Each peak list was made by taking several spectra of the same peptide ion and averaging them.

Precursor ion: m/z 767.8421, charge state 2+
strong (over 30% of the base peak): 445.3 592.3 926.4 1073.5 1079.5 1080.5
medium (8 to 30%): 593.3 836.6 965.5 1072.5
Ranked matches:
* QNNVDENEFPNSK (highly likely, 90%)
PTMs: none | Calculated mass: 1533.6696 Da | Explained intensity: 91% | Backbone bonds with an ion: 3 of 12 | Protein match: DNA/RNA-binding protein ALBA4 (ALBA4, A0A5K1K8Y8) | Order taken from the database: Q1-V4, D5-E8, P10-K13
Peak labels: 445.3: y4 | 592.3: y5 | 593.3: y5 13C | 926.4: b8-NH3 | 1072.5: b9-H2O | 1073.5: b9-NH3 | 1079.5: y9 | 1080.5: y9 13C

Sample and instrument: Organism of origin: Plasmodium falciparum. Which fragmentation method? CID. The fragment scans are low resolution (about ±0.5 m/z).